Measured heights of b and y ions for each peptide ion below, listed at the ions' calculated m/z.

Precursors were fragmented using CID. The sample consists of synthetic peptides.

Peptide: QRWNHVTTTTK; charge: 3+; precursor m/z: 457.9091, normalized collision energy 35
m/z: 147.113 | I: 4 y1; m/z: 248.160 | I: 3 y2; m/z: 285.167 | I: 1 b2
m/z: 325.690 | I: 3 y6++; m/z: 349.208 | I: 3 y3; m/z: 361.678 | I: 82 b5++
m/z: 394.219 | I: 12 y7++; m/z: 411.212 | I: 62 b6++; m/z: 450.256 | I: 7 y4
m/z: 461.736 | I: 3 b7++; m/z: 512.260 | I: 3 b8++; m/z: 551.304 | I: 100 y5
m/z: 562.783 | I: 6 b9++; m/z: 585.289 | I: 11 b4; m/z: 613.307 | I: 4 b10++
m/z: 622.331 | I: 7 y10++; m/z: 650.372 | I: 32 y6; m/z: 722.348 | I: 18 b5
m/z: 821.417 | I: 3 b6

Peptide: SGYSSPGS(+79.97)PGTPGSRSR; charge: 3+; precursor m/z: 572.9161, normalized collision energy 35
m/z: 262.151 | I: 2 y2; m/z: 308.124 | I: 11 b3; m/z: 330.183 | I: 4 y6++
m/z: 380.707 | I: 2 y7++; m/z: 395.156 | I: 6 b4; m/z: 409.217 | I: 2 y8++
m/z: 418.252 | I: 1 y3; m/z: 457.744 | I: 19 y9++; m/z: 482.188 | I: 11 b5
m/z: 505.284 | I: 2 y4; m/z: 541.243 | I: 11 y10++; m/z: 618.280 | I: 100 y12++
m/z: 659.358 | I: 3 y6; m/z: 661.796 | I: 43 y13++; m/z: 705.312 | I: 56 y14++
m/z: 728.299 | I: 3 b15++; m/z: 786.844 | I: 7 y15++; m/z: 815.354 | I: 1 y16++

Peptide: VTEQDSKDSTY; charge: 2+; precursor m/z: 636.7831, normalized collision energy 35
m/z: 182.081 | I: 10 y1; m/z: 201.123 | I: 11 b2; m/z: 283.129 | I: 27 y2
m/z: 330.166 | I: 6 b3; m/z: 370.161 | I: 3 y3; m/z: 452.206 | I: 6 b8++
m/z: 458.225 | I: 18 b4; m/z: 472.204 | I: 6 y8++; m/z: 485.188 | I: 8 y4
m/z: 495.722 | I: 9 b9++; m/z: 536.725 | I: 100 y9++; m/z: 546.246 | I: 40 b10++
m/z: 573.251 | I: 34 b5; m/z: 587.249 | I: 25 y10++; m/z: 613.283 | I: 27 y5
m/z: 660.284 | I: 15 b6; m/z: 700.315 | I: 47 y6; m/z: 788.378 | I: 21 b7
m/z: 815.342 | I: 66 y7; m/z: 903.405 | I: 19 b8; m/z: 943.400 | I: 36 y8
m/z: 990.437 | I: 40 b9; m/z: 1072.443 | I: 43 y9; m/z: 1091.485 | I: 68 b10
m/z: 1173.491 | I: 7 y10

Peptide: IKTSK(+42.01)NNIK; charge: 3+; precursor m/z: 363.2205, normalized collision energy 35
m/z: 147.113 | I: 3 y1; m/z: 242.186 | I: 3 b2; m/z: 260.197 | I: 2 y2
m/z: 300.689 | I: 6 b5++; m/z: 329.698 | I: 2 y5++; m/z: 343.234 | I: 1 b3
m/z: 357.711 | I: 4 b6++; m/z: 373.214 | I: 1 y6++; m/z: 374.240 | I: 3 y3
m/z: 414.732 | I: 5 b7++; m/z: 423.738 | I: 19 y7++; m/z: 471.274 | I: 2 b8++
m/z: 488.283 | I: 100 y4; m/z: 658.388 | I: 1 y5; m/z: 846.468 | I: 1 y7

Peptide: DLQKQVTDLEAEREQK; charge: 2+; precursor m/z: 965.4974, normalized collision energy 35
m/z: 357.177 | I: 8 b3; m/z: 485.272 | I: 6 b4; m/z: 560.315 | I: 18 y4
m/z: 613.330 | I: 15 b5; m/z: 659.336 | I: 2 y11++; m/z: 685.844 | I: 3 b12++
m/z: 689.358 | I: 9 y5; m/z: 712.399 | I: 17 b6; m/z: 723.365 | I: 7 y12++
m/z: 760.395 | I: 35 y6; m/z: 763.894 | I: 3 b13++; m/z: 787.413 | I: 31 y13++
m/z: 813.446 | I: 8 b7; m/z: 828.415 | I: 11 b14++; m/z: 851.442 | I: 14 y14++
m/z: 889.437 | I: 19 y7; m/z: 892.445 | I: 33 b15++; m/z: 907.984 | I: 100 y15++
m/z: 928.473 | I: 46 b8; m/z: 1002.521 | I: 95 y8; m/z: 1041.557 | I: 6 b9
m/z: 1117.548 | I: 26 y9; m/z: 1170.600 | I: 12 b10; m/z: 1218.596 | I: 59 y10
m/z: 1241.637 | I: 3 b11; m/z: 1317.664 | I: 52 y11; m/z: 1370.680 | I: 10 b12
m/z: 1445.723 | I: 33 y12; m/z: 1526.781 | I: 4 b13; m/z: 1573.818 | I: 16 y13
m/z: 1655.823 | I: 12 b14

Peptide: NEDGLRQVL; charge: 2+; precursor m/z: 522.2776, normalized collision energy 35
m/z: 231.170 | I: 5 y2; m/z: 244.093 | I: 24 b2; m/z: 359.229 | I: 7 y3
m/z: 400.735 | I: 4 y7++; m/z: 407.196 | I: 18 b7++; m/z: 416.141 | I: 6 b4
m/z: 456.730 | I: 100 b8++; m/z: 465.256 | I: 26 y8++; m/z: 515.330 | I: 17 y4
m/z: 529.225 | I: 1 b5; m/z: 628.414 | I: 9 y5; m/z: 685.436 | I: 17 y6
m/z: 800.462 | I: 84 y7; m/z: 813.385 | I: 13 b7; m/z: 912.453 | I: 9 b8

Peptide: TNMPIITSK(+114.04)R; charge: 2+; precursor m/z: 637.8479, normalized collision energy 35
m/z: 216.098 | I: 22 b2; m/z: 347.138 | I: 13 b3; m/z: 417.257 | I: 3 y2
m/z: 444.191 | I: 1 b4; m/z: 464.782 | I: 29 y7++; m/z: 504.289 | I: 15 y3
m/z: 530.303 | I: 89 y8++; m/z: 557.275 | I: 6 b5; m/z: 587.324 | I: 4 y9++
m/z: 605.337 | I: 34 y4; m/z: 670.359 | I: 9 b6; m/z: 718.421 | I: 20 y5
m/z: 771.407 | I: 3 b7; m/z: 831.505 | I: 5 y6; m/z: 928.557 | I: 100 y7
m/z: 1059.598 | I: 13 y8; m/z: 1100.577 | I: 2 b9

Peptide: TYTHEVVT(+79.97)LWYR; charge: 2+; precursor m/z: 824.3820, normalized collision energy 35
m/z: 265.118 | I: 3 b2; m/z: 338.182 | I: 30 y2; m/z: 366.166 | I: 6 b3
m/z: 415.706 | I: 3 b7++; m/z: 459.218 | I: 5 y6++; m/z: 503.225 | I: 28 b4
m/z: 506.213 | I: 6 b8++; m/z: 508.752 | I: 6 y7++; m/z: 524.262 | I: 100 y3
m/z: 562.755 | I: 5 b9++; m/z: 573.273 | I: 4 y8++; m/z: 632.267 | I: 58 b5
m/z: 637.346 | I: 88 y4; m/z: 641.803 | I: 38 y9++; m/z: 655.794 | I: 2 b10++
m/z: 692.326 | I: 36 y10++; m/z: 731.336 | I: 94 b6; m/z: 737.326 | I: 7 b11++
m/z: 773.858 | I: 12 y11++; m/z: 818.360 | I: 2 y5; m/z: 830.404 | I: 17 b7
m/z: 917.428 | I: 29 y6; m/z: 1011.418 | I: 3 b8; m/z: 1016.497 | I: 29 y7
m/z: 1124.502 | I: 14 b9; m/z: 1145.539 | I: 14 y8; m/z: 1282.598 | I: 6 y9
m/z: 1310.582 | I: 19 b10; m/z: 1383.646 | I: 3 y10; m/z: 1473.645 | I: 6 b11

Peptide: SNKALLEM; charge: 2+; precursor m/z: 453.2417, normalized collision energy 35
m/z: 150.058 | I: 35 y1; m/z: 202.082 | I: 9 b2; m/z: 279.101 | I: 29 y2
m/z: 314.195 | I: 3 b6++; m/z: 330.177 | I: 9 b3; m/z: 352.704 | I: 2 y6++
m/z: 378.716 | I: 19 b7++; m/z: 392.185 | I: 40 y3; m/z: 401.214 | I: 10 b4
m/z: 409.726 | I: 3 y7++; m/z: 505.269 | I: 8 y4; m/z: 514.298 | I: 55 b5
m/z: 576.306 | I: 14 y5; m/z: 627.382 | I: 74 b6; m/z: 704.401 | I: 21 y6
m/z: 756.425 | I: 100 b7

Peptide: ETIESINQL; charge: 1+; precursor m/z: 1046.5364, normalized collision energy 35
m/z: 344.182 | I: 4 b3; m/z: 374.203 | I: 6 y3; m/z: 473.224 | I: 3 b4
m/z: 487.287 | I: 6 y4; m/z: 560.256 | I: 13 b5; m/z: 574.320 | I: 24 y5
m/z: 673.340 | I: 19 b6; m/z: 703.362 | I: 19 y6; m/z: 787.383 | I: 22 b7
m/z: 816.446 | I: 12 y7; m/z: 915.442 | I: 100 b8